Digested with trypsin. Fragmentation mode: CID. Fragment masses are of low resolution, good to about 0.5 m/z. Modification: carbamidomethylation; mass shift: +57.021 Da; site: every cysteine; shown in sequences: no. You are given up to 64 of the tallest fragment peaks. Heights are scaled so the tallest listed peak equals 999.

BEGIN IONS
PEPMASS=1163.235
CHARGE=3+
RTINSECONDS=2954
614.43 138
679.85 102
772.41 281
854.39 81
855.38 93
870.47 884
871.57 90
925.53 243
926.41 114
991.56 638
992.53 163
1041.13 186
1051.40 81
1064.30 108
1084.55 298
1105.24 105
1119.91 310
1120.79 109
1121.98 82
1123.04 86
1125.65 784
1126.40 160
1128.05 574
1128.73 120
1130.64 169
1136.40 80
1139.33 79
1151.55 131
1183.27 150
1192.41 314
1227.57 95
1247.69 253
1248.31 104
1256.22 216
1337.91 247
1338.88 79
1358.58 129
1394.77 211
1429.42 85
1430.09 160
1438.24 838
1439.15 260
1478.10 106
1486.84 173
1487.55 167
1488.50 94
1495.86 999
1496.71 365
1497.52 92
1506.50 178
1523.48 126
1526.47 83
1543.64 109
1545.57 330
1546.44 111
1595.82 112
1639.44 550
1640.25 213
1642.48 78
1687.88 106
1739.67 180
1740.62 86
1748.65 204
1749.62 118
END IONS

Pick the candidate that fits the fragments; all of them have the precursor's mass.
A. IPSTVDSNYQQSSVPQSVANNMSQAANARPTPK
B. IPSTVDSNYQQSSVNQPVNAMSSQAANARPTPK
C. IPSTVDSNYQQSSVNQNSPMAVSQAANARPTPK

IPSTVDSNYQQSSVNQPVNAMSSQAANARPTPK, listed as B. Counting the matched b and y ions gives 19 for A, 30 for B and 22 for C.

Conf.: very high, 99%
Annotation:
854.39 y8
1227.57 y12
614.43 y12^2
1358.58 y13
679.85 y13^2
1543.64 y15
772.41 y15^2
1642.48 y16
1739.67 y17
870.47 y17^2
991.56 y19^2
1041.13 y20^2
1084.55 y21^2
1128.05 y22^2
1192.41 y23^2
1256.22 y24^2
1337.91 y25^2
1394.77 y26^2
1438.24 y27^2
1495.86 y28^2
1545.57 y29^2
1595.82 y30^2
1064.30 y30^3
1639.44 y31^2
1687.88 y32^2
1125.65 y32^3
1105.24 b10
1506.50 b14
1748.65 b16
1523.48 b29^2
925.53 y9 or y18-H2O^2
1740.62 y17 13C
1749.62 b16 13C